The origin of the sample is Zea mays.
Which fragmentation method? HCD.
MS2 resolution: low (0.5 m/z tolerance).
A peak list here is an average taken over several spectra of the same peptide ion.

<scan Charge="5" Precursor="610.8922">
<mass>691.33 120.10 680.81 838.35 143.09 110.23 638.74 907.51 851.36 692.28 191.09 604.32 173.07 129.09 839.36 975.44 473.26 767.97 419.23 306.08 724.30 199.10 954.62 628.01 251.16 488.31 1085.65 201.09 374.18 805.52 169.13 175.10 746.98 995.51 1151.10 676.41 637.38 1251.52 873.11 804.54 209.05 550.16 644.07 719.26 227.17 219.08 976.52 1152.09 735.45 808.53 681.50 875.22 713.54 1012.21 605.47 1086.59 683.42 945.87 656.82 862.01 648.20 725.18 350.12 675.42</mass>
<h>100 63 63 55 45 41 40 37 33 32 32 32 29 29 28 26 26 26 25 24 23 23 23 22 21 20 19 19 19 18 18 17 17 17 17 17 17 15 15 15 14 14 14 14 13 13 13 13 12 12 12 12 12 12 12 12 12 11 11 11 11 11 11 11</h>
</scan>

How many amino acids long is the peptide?
Its length is 26 residues.

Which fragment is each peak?
175.10 [y1]; 374.18 [y3]; 473.26 [y4]; 604.32 [y5]; 691.33 [y6]; 838.35 [y7]; 975.44 [y8]; 488.31 [y8++]; 1251.52 [y10]; 746.98 [y12++]; 804.54 [y13++]; 862.01 [y14++]; 954.62 [y16++]; 1012.21 [y17++]; 1085.65 [y18++]; 724.30 [y18+++]; 1151.10 [y19++]; 767.97 [y19+++]; 805.52 [y20+++]; 851.36 [y21+++]; 907.51 [y23+++]; 201.09 [b2]; 637.38 [b6]; 713.54 [b13-H2O++]; 173.07 [a2]; 110.23 [immonium H]; 120.10 [immonium F]; 605.47 [y5 isotope]; 692.28 [y6 isotope]; 839.36 [y7 isotope]; 976.52 [y8 isotope]

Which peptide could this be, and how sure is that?
ISMPAHLMFDGQDDKLFEHFSMVAQR 99%

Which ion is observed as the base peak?
Peak m/z 691.33 -> y6: the last 6 residues (SMVAQR), charge 1+.

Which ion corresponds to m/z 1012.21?
The peak at m/z 1012.21 is assigned to y17++, which represents the last 17 residues (DGQDDKLFEHFSMVAQR), charge 2+.

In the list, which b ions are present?
b2 and b6.